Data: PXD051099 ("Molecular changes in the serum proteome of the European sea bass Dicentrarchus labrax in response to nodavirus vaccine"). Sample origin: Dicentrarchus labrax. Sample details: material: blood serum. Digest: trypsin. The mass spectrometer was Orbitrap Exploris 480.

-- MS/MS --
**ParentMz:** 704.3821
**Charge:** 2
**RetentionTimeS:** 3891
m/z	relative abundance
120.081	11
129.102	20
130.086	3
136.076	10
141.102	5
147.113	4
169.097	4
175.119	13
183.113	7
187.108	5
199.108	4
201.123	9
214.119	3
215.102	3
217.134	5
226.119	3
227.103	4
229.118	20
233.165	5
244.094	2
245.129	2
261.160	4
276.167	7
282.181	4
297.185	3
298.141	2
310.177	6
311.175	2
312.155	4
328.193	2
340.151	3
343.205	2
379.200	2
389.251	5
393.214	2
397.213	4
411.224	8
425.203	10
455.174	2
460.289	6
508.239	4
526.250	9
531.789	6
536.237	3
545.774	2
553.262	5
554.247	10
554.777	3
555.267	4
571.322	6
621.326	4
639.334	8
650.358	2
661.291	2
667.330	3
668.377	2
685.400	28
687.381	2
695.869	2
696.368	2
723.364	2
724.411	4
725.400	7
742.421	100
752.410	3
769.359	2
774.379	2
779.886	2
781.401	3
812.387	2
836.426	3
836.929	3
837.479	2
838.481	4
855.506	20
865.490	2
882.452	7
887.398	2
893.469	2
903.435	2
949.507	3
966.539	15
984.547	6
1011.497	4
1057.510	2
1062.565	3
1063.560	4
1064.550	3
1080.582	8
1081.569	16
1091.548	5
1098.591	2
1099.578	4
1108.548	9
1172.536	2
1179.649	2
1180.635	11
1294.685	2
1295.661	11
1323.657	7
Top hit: not identified